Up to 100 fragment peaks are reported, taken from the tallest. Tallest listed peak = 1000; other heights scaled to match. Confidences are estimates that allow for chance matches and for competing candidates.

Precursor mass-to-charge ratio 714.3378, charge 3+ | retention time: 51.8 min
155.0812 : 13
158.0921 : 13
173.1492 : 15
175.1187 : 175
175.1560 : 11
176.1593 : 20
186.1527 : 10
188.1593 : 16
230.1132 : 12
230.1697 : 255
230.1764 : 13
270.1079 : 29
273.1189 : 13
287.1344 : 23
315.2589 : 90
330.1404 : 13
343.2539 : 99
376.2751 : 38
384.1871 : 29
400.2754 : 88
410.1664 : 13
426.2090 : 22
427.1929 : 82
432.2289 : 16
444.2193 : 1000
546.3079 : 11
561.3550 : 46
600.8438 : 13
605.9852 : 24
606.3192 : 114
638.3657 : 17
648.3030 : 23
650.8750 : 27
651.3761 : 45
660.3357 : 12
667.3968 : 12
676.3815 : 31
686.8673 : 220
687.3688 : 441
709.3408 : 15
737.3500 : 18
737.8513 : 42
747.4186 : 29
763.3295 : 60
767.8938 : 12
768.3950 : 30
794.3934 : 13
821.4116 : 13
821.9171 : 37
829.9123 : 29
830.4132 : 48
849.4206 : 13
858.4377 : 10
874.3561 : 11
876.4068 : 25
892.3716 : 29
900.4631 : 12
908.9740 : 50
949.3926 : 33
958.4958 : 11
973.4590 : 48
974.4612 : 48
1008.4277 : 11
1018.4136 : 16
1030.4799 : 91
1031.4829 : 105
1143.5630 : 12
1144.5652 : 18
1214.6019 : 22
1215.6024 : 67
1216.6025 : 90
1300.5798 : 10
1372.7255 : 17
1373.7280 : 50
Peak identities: intact tag (230.1697), y(1) (376.2751), b(2) (432.2289), y(3) (561.3550), b(4) (648.3030), y(4) (676.3815), y(5) (747.4186), b(5) (763.3295), b(6)-H2O (874.3561), b(6) (892.3716), b(7) (949.3926), b(8)-H2O (1018.4136)
Call: [TMT6plex]-SDSEDEGSTQEADGQK[TMT6plex]
Assignment confidence: strong
Precursor mass error: +5.0 ppm; Bonds covered: 9 of 15; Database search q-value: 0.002; Measured neutral mass: 2139.992 Da

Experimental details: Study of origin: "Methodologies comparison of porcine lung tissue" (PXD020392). This one is from Sus scrofa domesticus. Recorded for this sample: material: lung tissue; tmt mix: control and hydrogen sulfide inhalation lung samples; fraction: fraction 4. Digestion: trypsin. Which instrument and fragmentation? Orbitrap Fusion Lumos and HCD.